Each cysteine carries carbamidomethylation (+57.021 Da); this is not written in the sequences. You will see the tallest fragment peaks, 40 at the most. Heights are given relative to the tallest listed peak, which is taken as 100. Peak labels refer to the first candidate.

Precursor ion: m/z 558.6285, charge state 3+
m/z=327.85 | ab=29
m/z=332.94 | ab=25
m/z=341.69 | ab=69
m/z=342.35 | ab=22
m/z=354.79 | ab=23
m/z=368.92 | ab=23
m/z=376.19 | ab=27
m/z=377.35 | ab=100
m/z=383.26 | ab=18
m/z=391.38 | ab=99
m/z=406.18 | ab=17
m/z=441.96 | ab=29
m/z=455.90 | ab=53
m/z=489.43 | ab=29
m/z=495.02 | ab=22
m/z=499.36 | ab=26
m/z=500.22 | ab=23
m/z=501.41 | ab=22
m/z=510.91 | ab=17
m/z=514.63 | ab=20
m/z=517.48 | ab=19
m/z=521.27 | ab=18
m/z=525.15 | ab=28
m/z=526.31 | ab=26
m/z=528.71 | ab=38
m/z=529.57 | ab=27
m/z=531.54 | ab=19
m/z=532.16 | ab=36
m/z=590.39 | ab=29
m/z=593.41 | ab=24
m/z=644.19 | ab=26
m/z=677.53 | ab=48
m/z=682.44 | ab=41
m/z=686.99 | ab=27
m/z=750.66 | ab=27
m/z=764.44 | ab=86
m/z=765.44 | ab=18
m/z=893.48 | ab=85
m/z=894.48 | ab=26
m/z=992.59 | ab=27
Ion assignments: b5²⁺ 341.69; y3 376.19; y10³⁺ 377.35; b6²⁺ 391.38; b7²⁺ 455.90; y4 489.43; b8²⁺ 499.36; y5 590.39; b10²⁺ 593.41; y6 677.53; b5 682.44; b13²⁺ or y13-H2O²⁺ 750.66; y7 764.44; y7 M+1 765.44; y8 893.48; y8 M+1 894.48; y9 992.59
Proposed peptides:
1. RKPYHVESSTLSNR (confidence 99%)
Elemental formula: C71H116N24O23 | Precursor mass error: -0.5 ppm | Backbone bonds with an ion: 8 of 13 | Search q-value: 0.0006 | Residues whose order the peaks leave open: R1-Y4, S12-R14

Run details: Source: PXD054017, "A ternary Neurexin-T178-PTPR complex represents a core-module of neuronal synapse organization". The study's record names Mus musculus and Rattus norvegicus. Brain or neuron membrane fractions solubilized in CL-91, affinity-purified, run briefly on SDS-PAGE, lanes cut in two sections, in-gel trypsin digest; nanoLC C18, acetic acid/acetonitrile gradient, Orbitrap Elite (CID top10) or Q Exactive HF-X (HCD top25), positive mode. Recorded for this sample: material: brain membrane fraction; genotype: NRX3 knockout; treatment: affinity purification with anti-NRX3; method: Orbitrap Elite, CID top10. Proteolysis was carried out with trypsin. For these spectra the fragmentation method was CID. Fragments were measured at unit resolution, so match them within 0.5 m/z.